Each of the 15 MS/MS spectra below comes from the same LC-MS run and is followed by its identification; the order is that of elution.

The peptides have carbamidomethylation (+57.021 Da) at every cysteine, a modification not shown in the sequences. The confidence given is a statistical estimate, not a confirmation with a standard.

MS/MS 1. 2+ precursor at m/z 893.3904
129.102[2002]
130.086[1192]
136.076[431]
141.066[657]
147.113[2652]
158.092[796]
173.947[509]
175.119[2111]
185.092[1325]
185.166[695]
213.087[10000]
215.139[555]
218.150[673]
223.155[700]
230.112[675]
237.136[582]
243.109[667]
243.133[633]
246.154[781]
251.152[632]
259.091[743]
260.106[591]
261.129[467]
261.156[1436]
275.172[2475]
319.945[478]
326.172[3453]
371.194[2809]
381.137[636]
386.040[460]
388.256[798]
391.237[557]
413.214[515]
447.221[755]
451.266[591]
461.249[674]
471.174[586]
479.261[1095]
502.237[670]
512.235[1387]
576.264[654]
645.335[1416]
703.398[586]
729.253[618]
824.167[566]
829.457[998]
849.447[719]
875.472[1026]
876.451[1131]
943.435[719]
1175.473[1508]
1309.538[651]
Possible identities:
  ADPDLVPDEEEEGEGGK: very likely
Modifications: none | Monoisotopic mass: 1784.7588 Da | Share of listed intensity explained: 20% | Bond coverage: 6 of 16 | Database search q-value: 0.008
Fragment annotation: 147.113 (y1) | 261.156 (y3) | 447.221 (y5) | 576.264 (y6) | 1175.473 (y11) | 512.235 (b5) | 129.102 (y1-H2O) | 130.086 (y1-NH3) | 381.137 (b4-H2O)

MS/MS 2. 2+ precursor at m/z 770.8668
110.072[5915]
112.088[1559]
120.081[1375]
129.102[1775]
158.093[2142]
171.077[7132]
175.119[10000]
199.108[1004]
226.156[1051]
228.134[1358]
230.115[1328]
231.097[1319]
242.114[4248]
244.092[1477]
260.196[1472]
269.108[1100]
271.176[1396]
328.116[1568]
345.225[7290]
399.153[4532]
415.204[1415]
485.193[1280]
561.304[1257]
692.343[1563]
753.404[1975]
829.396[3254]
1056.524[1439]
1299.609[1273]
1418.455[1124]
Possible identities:
  (ac)-GAANENIHMTDGIR: near certain
Modifications: acetylation on the N-terminus | Monoisotopic mass: 1539.7100 Da | Share of listed intensity explained: 75% | Bond coverage: 8 of 13 | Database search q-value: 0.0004
Fragment annotation: 175.119 (y1) | 345.225 (y3) | 561.304 (y5) | 692.343 (y6) | 829.396 (y7) | 415.204 (y7²⁺) | 1056.524 (y9) | 1299.609 (y11) | 171.077 (b2) | 242.114 (b3) | 485.193 (b5) | 158.093 (y1-NH3) | 271.176 (y2-NH3) | 228.134 (internal NI) | 244.092 (internal NE) | 269.108 (internal HM) | 110.072 (imm H) | 112.088 (imm R-NH3)

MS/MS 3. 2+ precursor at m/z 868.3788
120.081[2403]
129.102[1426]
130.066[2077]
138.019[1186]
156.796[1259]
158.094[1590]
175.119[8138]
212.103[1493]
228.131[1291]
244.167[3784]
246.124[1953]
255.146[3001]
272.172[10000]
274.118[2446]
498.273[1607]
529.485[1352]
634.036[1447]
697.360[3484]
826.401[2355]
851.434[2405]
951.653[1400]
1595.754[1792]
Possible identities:
  SWTCM(ox)EVEGAAPEPR: very likely
Modifications: oxidation on M5 | Monoisotopic mass: 1734.7342 Da | Share of listed intensity explained: 60% | Bond coverage: 6 of 14 | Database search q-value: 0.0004
Fragment annotation: 175.119 (y1) | 272.172 (y2) | 498.273 (y4) | 697.360 (y7) | 826.401 (y8) | 274.118 (b2) | 158.094 (y1-NH3) | 255.146 (y2-NH3) | 246.124 (a2)

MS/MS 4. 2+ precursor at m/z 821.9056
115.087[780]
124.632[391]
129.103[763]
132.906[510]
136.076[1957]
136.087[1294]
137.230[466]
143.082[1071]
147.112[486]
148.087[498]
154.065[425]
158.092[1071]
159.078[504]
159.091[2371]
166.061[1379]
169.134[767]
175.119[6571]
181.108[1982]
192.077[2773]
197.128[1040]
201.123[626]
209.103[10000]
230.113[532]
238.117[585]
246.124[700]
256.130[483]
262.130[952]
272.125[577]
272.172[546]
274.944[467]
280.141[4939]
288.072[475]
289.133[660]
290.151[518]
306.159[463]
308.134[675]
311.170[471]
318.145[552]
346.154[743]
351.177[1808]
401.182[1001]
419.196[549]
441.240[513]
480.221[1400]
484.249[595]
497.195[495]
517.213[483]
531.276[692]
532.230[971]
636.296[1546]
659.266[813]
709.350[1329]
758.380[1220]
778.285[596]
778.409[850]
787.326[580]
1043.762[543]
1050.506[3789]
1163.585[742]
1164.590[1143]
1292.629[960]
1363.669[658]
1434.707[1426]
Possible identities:
  AHAAELPGYTMPSAAR: very likely
Modifications: none | Monoisotopic mass: 1641.7933 Da | Share of listed intensity explained: 60% | Bond coverage: 6 of 15 | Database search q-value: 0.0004
Fragment annotation: 175.119 (y1) | 1050.506 (y10) | 1163.585 (y11) | 1292.629 (y12) | 1363.669 (y13) | 1434.707 (y14) | 209.103 (b2) | 280.141 (b3) | 351.177 (b4) | 480.221 (b5) | 158.092 (y1-NH3) | 484.249 (y5-NH3) | 709.350 (y14-NH3²⁺) | 262.130 (b3-H2O) | 181.108 (a2) | 115.087 (internal AA-CO) | 143.082 (internal AA) | 159.078 (internal SA) | 230.113 (internal SAA) | 238.117 (internal PSA-H2O) | 256.130 (internal PSA) | 272.125 (internal AAE) | 318.145 (internal PGY) | 419.196 (internal PGYT) | 136.076 (imm Y)

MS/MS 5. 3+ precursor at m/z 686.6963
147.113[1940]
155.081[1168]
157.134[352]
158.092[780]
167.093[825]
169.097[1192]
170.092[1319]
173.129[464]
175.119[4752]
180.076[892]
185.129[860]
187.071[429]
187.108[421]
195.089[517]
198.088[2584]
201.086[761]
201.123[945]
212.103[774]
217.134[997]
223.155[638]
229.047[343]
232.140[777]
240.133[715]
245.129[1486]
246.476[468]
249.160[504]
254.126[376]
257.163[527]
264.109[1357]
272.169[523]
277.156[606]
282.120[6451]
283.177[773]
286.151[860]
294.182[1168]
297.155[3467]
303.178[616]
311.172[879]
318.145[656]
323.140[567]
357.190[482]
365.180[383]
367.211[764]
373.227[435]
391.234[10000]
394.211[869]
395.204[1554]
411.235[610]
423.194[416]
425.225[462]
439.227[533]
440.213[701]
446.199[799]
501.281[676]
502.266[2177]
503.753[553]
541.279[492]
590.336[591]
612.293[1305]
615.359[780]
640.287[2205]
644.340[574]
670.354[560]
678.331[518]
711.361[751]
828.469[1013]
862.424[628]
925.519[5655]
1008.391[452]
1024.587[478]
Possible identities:
  SGHLPGYQGHVPGGVGAIAQR: very likely
Modifications: none | Monoisotopic mass: 2057.0555 Da | Share of listed intensity explained: 38% | Bond coverage: 8 of 20 | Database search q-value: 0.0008
Fragment annotation: 175.119 (y1) | 303.178 (y2) | 615.359 (y6) | 828.469 (y9) | 925.519 (y10) | 1024.587 (y11) | 282.120 (b3) | 395.204 (b4) | 158.092 (y1-NH3) | 286.151 (y2-NH3) | 357.190 (y3-NH3) | 264.109 (b3-H2O) | 440.213 (b9-H2O²⁺) | 254.126 (a3) | 367.211 (a4) | 212.103 (internal PGG) | 311.172 (internal VPGG) | 318.145 (internal PGY) | 439.227 (internal PGGVGA) | 640.287 (internal PGYQGH)

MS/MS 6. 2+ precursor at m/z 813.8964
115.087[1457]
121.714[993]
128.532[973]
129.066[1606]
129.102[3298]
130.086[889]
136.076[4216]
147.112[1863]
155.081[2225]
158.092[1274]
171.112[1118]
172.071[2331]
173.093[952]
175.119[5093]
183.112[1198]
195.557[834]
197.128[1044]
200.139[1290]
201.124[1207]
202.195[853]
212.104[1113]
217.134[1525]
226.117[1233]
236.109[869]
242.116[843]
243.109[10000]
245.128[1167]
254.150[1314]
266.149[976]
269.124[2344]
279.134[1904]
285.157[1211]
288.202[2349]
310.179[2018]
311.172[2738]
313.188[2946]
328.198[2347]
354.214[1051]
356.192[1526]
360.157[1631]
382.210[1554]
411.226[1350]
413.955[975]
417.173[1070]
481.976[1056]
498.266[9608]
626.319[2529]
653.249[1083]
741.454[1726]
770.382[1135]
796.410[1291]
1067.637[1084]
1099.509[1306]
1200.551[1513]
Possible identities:
  AGNLATGGPFDGASTYK: near certain
Modifications: none | Monoisotopic mass: 1625.7686 Da | Share of listed intensity explained: 37% | Bond coverage: 9 of 16 | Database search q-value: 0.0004
Fragment annotation: 147.112 (y1) | 310.179 (y2) | 411.226 (y3) | 626.319 (y6) | 1099.509 (y11) | 1200.551 (y12) | 129.066 (b2) | 243.109 (b3) | 356.192 (b4) | 129.102 (y1-H2O) | 130.086 (y1-NH3) | 328.198 (a4) | 212.104 (internal GGP) | 285.157 (internal GNL) | 360.157 (internal PFD) | 136.076 (imm Y)

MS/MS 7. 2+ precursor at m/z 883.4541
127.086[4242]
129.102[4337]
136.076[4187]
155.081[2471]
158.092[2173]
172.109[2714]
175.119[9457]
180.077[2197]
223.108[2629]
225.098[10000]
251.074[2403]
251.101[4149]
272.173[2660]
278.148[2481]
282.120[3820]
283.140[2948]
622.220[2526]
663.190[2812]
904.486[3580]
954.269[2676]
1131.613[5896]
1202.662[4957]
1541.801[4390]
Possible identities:
  SHGPGQAGGLSSAAAAALSR: very likely
Modifications: none | Monoisotopic mass: 1764.8867 Da | Share of listed intensity explained: 55% | Bond coverage: 5 of 19 | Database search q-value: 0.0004
Fragment annotation: 175.119 (y1) | 904.486 (y10) | 1131.613 (y13) | 1541.801 (y18) | 225.098 (b2) | 282.120 (b3) | 158.092 (y1-NH3) | 127.086 (internal GP-CO) | 155.081 (internal GP) | 283.140 (internal PGQ)

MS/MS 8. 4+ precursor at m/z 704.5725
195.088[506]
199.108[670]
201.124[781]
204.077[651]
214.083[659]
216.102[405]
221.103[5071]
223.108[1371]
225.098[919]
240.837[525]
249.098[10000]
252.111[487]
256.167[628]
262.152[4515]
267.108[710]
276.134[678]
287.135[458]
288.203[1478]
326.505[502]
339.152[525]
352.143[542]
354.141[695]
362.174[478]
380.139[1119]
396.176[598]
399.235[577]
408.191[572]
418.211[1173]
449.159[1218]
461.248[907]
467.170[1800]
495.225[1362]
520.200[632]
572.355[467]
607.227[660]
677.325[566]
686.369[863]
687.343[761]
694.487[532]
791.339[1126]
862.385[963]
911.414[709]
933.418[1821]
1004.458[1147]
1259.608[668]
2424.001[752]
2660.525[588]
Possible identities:
  (pyro)-QHMSASYSSGLASHEAALAAAGGHYDSR: very likely
Modifications: cyclisation to pyroglutamate on the N-terminus | Monoisotopic mass: 2814.2416 Da | Share of listed intensity explained: 66% | Bond coverage: 10 of 27 | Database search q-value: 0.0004
Fragment annotation: 262.152 (y2) | 339.152 (y5²⁺) | 791.339 (y7) | 396.176 (y7²⁺) | 862.385 (y8) | 933.418 (y9) | 1004.458 (y10) | 1259.608 (y13) | 249.098 (b2) | 380.139 (b3) | 467.170 (b4) | 449.159 (b4-H2O) | 520.200 (b5-H2O) | 607.227 (b6-H2O) | 221.103 (a2) | 352.143 (a3) | 195.088 (internal GH) | 225.098 (internal SH) | 252.111 (internal GGH) | 256.167 (internal AAL) | 267.108 (internal HE) | 354.141 (internal SHE)

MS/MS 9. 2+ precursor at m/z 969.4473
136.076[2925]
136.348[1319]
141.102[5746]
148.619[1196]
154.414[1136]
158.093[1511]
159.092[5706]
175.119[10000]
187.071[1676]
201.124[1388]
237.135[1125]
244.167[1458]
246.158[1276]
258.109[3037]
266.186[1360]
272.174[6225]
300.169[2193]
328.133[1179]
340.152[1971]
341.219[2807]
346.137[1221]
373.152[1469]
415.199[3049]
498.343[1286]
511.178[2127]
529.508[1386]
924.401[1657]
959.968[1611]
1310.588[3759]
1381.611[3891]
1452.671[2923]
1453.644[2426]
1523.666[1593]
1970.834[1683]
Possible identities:
  LWDAAAGSELCQANFER: very likely
Modifications: only the fixed ones | Monoisotopic mass: 1936.8738 Da | Share of listed intensity explained: 57% | Bond coverage: 7 of 16 | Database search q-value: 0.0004
Fragment annotation: 175.119 (y1) | 924.401 (y7) | 1310.588 (y11) | 1381.611 (y12) | 1452.671 (y13) | 1523.666 (y14) | 300.169 (b2) | 415.199 (b3) | 158.093 (y1-NH3) | 272.174 (a2) | 187.071 (internal DA) | 258.109 (internal DAA) | 373.152 (internal WDA) | 159.092 (imm W)

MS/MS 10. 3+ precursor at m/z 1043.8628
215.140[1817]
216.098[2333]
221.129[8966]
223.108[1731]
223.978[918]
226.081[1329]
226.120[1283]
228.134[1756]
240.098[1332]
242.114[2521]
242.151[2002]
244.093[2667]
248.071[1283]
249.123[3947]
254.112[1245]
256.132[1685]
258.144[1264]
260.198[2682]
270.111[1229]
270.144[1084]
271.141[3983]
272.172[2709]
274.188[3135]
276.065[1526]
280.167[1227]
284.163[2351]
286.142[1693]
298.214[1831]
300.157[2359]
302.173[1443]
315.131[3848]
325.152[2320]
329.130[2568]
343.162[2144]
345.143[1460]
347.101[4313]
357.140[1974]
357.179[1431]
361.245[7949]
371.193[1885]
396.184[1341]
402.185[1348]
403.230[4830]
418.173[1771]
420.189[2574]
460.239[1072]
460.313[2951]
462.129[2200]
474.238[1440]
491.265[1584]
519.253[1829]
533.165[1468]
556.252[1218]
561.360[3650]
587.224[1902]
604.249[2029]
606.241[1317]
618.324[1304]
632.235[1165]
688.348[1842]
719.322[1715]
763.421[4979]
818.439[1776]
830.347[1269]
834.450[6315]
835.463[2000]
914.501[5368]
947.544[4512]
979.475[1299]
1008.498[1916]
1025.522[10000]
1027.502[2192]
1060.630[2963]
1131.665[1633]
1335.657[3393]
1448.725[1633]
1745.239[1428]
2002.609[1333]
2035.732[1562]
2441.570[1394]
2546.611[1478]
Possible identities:
  TFNGVCSVASATTVTGTTNEALLASDTVTLK: very likely
Modifications: only the fixed ones | Monoisotopic mass: 3128.5547 Da | Share of listed intensity explained: 35% | Bond coverage: 11 of 30 | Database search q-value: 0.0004
Fragment annotation: 260.198 (y2) | 361.245 (y3) | 460.313 (y4) | 561.360 (y5) | 763.421 (y7) | 947.544 (y9) | 1060.630 (y10) | 1131.665 (y11) | 249.123 (b2) | 420.189 (b4) | 519.253 (b5) | 221.129 (a2) | 491.265 (a5) | 258.144 (internal SVA) | 271.141 (internal NGV) | 284.163 (internal TTV-H2O) | 298.214 (internal ALL) | 302.173 (internal TTV) | 315.131 (internal NEA) | 345.143 (internal TNE) | 418.173 (internal CSVA)

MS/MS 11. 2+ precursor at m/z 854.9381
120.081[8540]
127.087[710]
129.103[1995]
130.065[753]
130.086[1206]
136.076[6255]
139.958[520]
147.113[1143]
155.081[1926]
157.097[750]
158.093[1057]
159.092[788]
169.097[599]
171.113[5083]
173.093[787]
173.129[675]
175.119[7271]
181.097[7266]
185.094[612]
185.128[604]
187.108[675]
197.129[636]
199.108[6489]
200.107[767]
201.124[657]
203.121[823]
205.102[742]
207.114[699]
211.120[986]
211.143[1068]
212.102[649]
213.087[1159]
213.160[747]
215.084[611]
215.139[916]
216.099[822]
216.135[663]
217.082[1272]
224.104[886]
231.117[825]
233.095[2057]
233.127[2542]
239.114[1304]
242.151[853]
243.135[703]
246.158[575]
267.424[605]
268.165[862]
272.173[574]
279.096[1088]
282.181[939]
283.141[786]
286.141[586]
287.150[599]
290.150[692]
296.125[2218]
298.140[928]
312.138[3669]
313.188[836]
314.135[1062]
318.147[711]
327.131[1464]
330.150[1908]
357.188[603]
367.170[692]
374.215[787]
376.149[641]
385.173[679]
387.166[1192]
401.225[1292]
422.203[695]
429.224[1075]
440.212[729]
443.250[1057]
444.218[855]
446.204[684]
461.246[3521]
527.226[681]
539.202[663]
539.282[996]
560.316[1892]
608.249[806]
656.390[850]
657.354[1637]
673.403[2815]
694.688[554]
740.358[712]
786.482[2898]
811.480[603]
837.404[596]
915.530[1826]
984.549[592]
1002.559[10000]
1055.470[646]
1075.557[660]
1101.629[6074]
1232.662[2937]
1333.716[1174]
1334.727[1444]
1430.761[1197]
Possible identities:
  YDPTMVSEILVSQAR: near certain
Modifications: none | Monoisotopic mass: 1707.8502 Da | Share of listed intensity explained: 43% | Bond coverage: 13 of 14 | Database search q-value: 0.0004
Fragment annotation: 175.119 (y1) | 246.158 (y2) | 374.215 (y3) | 461.246 (y4) | 560.316 (y5) | 673.403 (y6) | 786.482 (y7) | 915.530 (y8) | 1002.559 (y9) | 1101.629 (y10) | 1232.662 (y11) | 1333.716 (y12) | 1430.761 (y13) | 279.096 (b2) | 376.149 (b3) | 608.249 (b5) | 158.093 (y1-NH3) | 357.188 (y3-NH3) | 444.218 (y4-NH3) | 984.549 (y9-H2O) | 296.125 (internal DPT-H2O) | 312.138 (internal PTM-H2O) | 314.135 (internal DPT) | 318.147 (internal MVS) | 330.150 (internal PTM) | 443.250 (internal SEIL) | 136.076 (imm Y) | 1334.727 (y12 iso1)

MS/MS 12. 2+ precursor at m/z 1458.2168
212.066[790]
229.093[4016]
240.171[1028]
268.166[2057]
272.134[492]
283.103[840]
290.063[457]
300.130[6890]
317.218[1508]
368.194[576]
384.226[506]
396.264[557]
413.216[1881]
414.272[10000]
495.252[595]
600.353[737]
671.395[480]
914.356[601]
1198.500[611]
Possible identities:
  NNAIVGNIGHFDNEVDMAGLYAWPGIK: very likely
Modifications: none | Monoisotopic mass: 2914.4072 Da | Share of listed intensity explained: 91% | Bond coverage: 7 of 26 | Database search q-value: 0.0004
Fragment annotation: 317.218 (y3) | 414.272 (y4) | 600.353 (y5) | 671.395 (y6) | 229.093 (b2) | 300.130 (b3) | 413.216 (b4) | 396.264 (y4-H2O) | 212.066 (b2-NH3) | 283.103 (b3-NH3) | 495.252 (b5-NH3) | 272.134 (a3) | 268.166 (internal PGI) | 384.226 (internal IVGN)

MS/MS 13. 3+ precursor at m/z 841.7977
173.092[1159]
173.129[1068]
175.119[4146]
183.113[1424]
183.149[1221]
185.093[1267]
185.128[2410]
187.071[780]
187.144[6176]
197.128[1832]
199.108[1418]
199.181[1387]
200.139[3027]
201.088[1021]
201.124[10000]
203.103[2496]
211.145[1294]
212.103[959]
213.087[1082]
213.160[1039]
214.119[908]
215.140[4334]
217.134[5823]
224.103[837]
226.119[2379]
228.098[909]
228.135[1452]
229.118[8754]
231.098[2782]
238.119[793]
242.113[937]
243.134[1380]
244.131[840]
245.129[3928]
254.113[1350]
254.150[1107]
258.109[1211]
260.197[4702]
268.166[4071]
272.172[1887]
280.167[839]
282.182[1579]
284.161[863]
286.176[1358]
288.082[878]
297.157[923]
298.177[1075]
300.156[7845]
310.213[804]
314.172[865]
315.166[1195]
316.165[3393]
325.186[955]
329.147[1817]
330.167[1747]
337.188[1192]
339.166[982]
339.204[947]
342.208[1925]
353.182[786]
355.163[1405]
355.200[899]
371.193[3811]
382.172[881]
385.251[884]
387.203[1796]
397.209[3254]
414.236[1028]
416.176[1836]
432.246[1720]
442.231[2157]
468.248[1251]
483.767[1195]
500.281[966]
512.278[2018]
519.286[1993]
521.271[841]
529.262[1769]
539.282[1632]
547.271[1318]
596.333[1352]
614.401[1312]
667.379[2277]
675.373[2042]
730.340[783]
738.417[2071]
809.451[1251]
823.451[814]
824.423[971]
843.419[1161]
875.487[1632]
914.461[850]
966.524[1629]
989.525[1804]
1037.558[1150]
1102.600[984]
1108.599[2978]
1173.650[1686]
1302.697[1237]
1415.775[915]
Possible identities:
  DLAAAKPALDAALEALNSIKDGDIK: near certain
Modifications: none | Monoisotopic mass: 2522.3592 Da | Share of listed intensity explained: 44% | Bond coverage: 18 of 24 | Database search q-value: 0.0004
Fragment annotation: 260.197 (y2) | 432.246 (y4) | 547.271 (y5) | 675.373 (y6) | 875.487 (y8) | 989.525 (y9) | 1102.600 (y10) | 1173.650 (y11) | 1302.697 (y12) | 1415.775 (y13) | 229.118 (b2) | 300.156 (b3) | 371.193 (b4) | 442.231 (b5) | 667.379 (b7) | 738.417 (b8) | 966.524 (b10) | 483.767 (b10²⁺) | 1037.558 (b11) | 519.286 (b11²⁺) | 1108.599 (b12) | 414.236 (y4-H2O) | 529.262 (y5-H2O) | 353.182 (b4-H2O) | 325.186 (b7-H2O²⁺) | 201.124 (a2) | 214.119 (internal AAA) | 258.109 (internal DAA) | 282.182 (internal PAL) | 288.082 (internal DGD) | 297.157 (internal LNS-H2O) | 314.172 (internal ALE) | 315.166 (internal LNS) | 397.209 (internal PALD) | 416.176 (internal KDGD) | 468.248 (internal PALDA) | 539.282 (internal PALDAA)

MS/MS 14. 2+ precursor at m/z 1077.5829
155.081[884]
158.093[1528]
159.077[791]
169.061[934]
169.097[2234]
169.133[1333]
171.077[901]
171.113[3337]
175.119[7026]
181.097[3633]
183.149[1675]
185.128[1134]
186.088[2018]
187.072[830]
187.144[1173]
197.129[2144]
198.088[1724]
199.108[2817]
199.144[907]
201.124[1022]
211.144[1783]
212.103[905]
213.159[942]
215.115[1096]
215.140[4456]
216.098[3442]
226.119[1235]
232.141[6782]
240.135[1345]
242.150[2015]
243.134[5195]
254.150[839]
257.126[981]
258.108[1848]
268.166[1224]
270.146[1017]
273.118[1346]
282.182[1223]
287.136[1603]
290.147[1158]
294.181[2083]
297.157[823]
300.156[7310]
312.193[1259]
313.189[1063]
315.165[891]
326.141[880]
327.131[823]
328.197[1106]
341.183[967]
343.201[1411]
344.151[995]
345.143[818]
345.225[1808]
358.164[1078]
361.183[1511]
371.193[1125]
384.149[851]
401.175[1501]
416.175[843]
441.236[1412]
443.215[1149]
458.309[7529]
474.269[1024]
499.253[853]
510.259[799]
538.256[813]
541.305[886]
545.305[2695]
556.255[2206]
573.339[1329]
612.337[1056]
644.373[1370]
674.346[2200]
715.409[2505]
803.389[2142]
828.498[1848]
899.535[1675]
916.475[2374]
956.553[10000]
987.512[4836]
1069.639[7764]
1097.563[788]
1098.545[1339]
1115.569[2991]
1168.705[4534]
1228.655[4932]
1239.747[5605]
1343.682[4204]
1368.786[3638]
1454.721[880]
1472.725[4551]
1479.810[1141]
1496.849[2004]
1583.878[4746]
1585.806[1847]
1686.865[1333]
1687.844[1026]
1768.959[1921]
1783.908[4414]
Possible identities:
  VASGAGQSQEAVIGALAADILGR: near certain
Modifications: none | Monoisotopic mass: 2153.1440 Da | Share of listed intensity explained: 51% | Bond coverage: 19 of 22 | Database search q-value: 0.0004
Fragment annotation: 175.119 (y1) | 232.141 (y2) | 345.225 (y3) | 458.309 (y4) | 573.339 (y5) | 644.373 (y6) | 715.409 (y7) | 828.498 (y8) | 899.535 (y9) | 956.553 (y10) | 1069.639 (y11) | 1168.705 (y12) | 1239.747 (y13) | 1368.786 (y14) | 1496.849 (y15) | 1583.878 (y16) | 1768.959 (y18) | 171.113 (b2) | 315.165 (b4) | 158.093 (y1-NH3) | 215.115 (y2-NH3) | 328.197 (y3-NH3) | 1479.810 (y15-NH3) | 240.135 (b3-H2O) | 297.157 (b4-H2O) | 186.088 (internal GAG) | 198.088 (internal ASG-H2O) | 216.098 (internal ASG) | 242.150 (internal IGA) | 257.126 (internal AGQ) | 258.108 (internal AAD) | 273.118 (internal GQS) | 287.136 (internal ASGA) | 300.156 (internal EAV) | 313.189 (internal GALA) | 327.131 (internal SQE-H2O) | 345.143 (internal SQE) | 371.193 (internal LAAD) | 416.175 (internal SQEA)

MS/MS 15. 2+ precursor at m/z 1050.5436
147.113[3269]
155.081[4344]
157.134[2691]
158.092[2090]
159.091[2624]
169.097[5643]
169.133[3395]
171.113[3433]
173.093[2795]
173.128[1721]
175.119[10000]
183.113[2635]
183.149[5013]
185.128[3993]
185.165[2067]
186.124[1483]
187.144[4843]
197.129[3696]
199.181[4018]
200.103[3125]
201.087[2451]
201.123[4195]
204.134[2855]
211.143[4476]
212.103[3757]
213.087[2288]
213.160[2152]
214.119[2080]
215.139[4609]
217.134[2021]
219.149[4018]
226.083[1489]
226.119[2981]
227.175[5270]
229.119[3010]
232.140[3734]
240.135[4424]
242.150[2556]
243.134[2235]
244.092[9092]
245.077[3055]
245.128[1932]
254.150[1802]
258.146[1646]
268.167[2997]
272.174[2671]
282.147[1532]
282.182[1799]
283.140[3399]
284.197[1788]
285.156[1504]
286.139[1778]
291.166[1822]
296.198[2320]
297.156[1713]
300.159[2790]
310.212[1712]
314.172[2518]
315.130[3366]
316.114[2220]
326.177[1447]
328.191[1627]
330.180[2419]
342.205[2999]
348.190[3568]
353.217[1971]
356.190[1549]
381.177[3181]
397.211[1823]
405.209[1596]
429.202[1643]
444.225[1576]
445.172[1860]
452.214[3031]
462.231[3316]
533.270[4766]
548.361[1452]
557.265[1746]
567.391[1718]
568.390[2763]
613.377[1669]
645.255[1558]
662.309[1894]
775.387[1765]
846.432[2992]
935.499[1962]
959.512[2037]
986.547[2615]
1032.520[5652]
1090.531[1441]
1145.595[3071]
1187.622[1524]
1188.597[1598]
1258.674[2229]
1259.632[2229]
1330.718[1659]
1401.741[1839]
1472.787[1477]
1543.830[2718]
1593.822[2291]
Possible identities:
  DQAELDAVLWLALEAGGGSGK: near certain
Modifications: none | Monoisotopic mass: 2099.0535 Da | Share of listed intensity explained: 23% | Bond coverage: 15 of 20 | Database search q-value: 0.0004
Fragment annotation: 147.113 (y1) | 204.134 (y2) | 291.166 (y3) | 348.190 (y4) | 405.209 (y5) | 462.231 (y6) | 533.270 (y7) | 662.309 (y8) | 775.387 (y9) | 846.432 (y10) | 959.512 (y11) | 1145.595 (y12) | 1258.674 (y13) | 244.092 (b2) | 315.130 (b3) | 186.124 (y2-H2O) | 330.180 (y4-H2O) | 444.225 (y6-H2O) | 226.083 (b2-H2O) | 284.197 (internal AVL) | 286.139 (internal DAV) | 314.172 (internal AEL) | 159.091 (imm W)

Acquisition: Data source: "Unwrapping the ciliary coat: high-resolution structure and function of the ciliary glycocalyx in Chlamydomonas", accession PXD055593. The biological source of the sample is Chlamydomonas reinhardtii. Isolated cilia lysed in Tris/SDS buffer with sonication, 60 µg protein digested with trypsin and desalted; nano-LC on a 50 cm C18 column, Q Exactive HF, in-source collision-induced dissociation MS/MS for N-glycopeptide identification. Recorded for this sample: strain: M32; genotype: wild type; material: isolated cilia. Digestion of the proteins employed trypsin. Instrument: Q Exactive HF (fragmentation by HCD).